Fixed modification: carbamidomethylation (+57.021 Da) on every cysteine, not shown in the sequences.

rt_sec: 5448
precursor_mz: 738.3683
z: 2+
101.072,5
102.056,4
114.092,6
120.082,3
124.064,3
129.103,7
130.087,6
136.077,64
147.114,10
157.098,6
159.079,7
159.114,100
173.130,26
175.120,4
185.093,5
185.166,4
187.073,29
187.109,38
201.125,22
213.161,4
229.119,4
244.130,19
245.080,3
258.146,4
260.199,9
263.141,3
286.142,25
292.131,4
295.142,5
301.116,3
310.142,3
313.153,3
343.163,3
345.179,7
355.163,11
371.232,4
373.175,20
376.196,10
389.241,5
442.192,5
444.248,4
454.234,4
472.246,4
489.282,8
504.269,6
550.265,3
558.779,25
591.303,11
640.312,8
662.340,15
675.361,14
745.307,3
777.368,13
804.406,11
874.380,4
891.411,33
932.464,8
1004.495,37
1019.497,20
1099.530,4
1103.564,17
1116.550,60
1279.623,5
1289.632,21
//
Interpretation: SVGEVLNDASDELK
Match probability: 99%
Mods: none; Elemental formula: C61H102N16O26; Precursor mass error: +4.7 ppm; Intensity explained: 62%; Backbone bonds with an ion: 12 of 13; Source protein: Meiotic sister chromatid recombination protein 1 (CAALFM_CR09140CA, A0A1D8PTW2); Organism: Candida albicans; Order taken from the database: S1-V2
Peak identities:
ion	m/z
immonium E	102.056
y1-H2O	129.103
y1-NH3	130.087
y1	147.114
internal-VG	157.098
internal-AS	159.079
a2	159.114
internal-VL-CO	185.166
internal-GE	187.073
b2	187.109
internal-EV-CO	201.125
internal-VL	213.161
internal-EV	229.119
b3	244.130
internal-DE	245.080
y2	260.199
internal-VGE	286.142
internal-NDA	301.116
internal-LND	343.163
a4	345.179
b4-H2O	355.163
y3-H2O	371.232
b4	373.175
y3	389.241
a5	444.248
b5-H2O	454.234
b5	472.246
y4	504.269
y5	591.303
y6	662.340
y7	777.368
y8-NH3	874.380
y8	891.411
y9	1004.495
y10	1103.564
y12	1289.632

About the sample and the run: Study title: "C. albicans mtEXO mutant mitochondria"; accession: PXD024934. The sample derives from Candida albicans. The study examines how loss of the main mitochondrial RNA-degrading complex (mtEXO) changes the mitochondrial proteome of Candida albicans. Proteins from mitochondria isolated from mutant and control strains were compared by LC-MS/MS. For digestion, trypsin was used. These are HCD spectra acquired on LTQ Orbitrap Elite.